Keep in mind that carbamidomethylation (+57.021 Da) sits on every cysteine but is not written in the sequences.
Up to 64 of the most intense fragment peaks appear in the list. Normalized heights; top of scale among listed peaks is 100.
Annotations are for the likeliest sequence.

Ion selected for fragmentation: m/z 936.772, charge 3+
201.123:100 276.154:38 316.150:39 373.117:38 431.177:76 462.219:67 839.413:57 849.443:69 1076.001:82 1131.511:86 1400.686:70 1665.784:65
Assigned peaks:
* 201.123 = b2
* 276.154 = y2
* 316.150 = b3
* 373.117 = internal-PDC
* 431.177 = b4
* 462.219 = y4
* 839.413 = y7
* 1076.001 = y19^2
* 1131.511 = y9
* 1400.686 = y12
Candidate peptides:
- SLDDLNPDCLGHAGLVYEYTLGEEK	0.90
Molecular formula: C122H186N30O44S
Theoretical neutral mass: 2807.2960 Da
Cleavages seen: 9 of 24
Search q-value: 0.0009
Species: Bos taurus
Precursor neutral mass: 2807.294 Da
Stretches of unproven order: S1-L2, L5-N6, P7-A13, G14-V16, Y17-E18, Y19-L21, G22-E23, E24-K25

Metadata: Sample: Bos taurus. Recorded for this sample: strain: TBL20 (BL20 infected with Theileria annulata Hissar); material: extracellular vesicles from culture supernatant; treatment: Theileria annulata infection; time: 12 hours conditioning; medium: RPMI with 20% EV-depleted fetal calf serum; extract: ultracentrifugation EV pellet, tryptic digest. The sample was digested using trypsin. For these measurements the instrument was Q Exactive.